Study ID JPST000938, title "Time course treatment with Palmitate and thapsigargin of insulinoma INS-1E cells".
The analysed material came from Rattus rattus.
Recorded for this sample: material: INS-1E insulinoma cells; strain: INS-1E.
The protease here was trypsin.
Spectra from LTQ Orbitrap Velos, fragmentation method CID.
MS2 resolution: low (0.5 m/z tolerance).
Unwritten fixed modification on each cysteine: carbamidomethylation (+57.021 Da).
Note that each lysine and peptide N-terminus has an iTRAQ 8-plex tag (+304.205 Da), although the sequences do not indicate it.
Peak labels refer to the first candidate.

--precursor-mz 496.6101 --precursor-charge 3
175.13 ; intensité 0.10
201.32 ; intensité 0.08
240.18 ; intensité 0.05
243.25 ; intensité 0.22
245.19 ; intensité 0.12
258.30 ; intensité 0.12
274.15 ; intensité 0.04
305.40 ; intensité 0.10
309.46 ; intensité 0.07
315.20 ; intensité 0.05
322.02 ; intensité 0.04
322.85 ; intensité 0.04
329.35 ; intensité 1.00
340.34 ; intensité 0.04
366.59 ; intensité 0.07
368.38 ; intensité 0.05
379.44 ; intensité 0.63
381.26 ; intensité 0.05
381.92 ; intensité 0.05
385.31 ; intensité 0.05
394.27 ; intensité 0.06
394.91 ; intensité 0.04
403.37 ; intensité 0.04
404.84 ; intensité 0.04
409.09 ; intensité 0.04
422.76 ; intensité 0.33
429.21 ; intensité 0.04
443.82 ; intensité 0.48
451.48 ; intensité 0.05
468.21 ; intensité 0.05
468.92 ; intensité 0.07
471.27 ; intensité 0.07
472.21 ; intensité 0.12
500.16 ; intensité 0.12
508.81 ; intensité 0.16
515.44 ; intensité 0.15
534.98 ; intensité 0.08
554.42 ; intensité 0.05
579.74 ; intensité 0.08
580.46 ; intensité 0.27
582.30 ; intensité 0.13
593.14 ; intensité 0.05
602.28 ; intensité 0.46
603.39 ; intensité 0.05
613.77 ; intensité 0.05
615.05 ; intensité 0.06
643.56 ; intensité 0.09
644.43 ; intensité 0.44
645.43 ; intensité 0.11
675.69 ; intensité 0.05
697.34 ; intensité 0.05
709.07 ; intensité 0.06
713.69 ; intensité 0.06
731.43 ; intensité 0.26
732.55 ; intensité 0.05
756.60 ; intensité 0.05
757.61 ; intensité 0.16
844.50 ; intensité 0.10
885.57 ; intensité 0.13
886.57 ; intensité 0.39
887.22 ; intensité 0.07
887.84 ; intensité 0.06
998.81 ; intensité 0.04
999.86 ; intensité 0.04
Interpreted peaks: 175.13 y1, 329.35 y3, 245.19 y4++, 602.28 y5, 731.43 y6, 844.50 y7, 422.76 y7++, 515.44 b2, 258.30 b2++, 644.43 b3, 757.61 b4, 379.44 b4++, 886.57 b5, 443.82 b5++, 580.46 b7++, 471.27 y4-H2O, 472.21 y4-NH3, 603.39 y5 isotope, 645.43 b3 isotope, 732.55 y6 isotope
Rank 1: PLELELCPGR (0.99)
Error: -2.4 ppm
Stretches of unproven order: P1-L2, P8-G9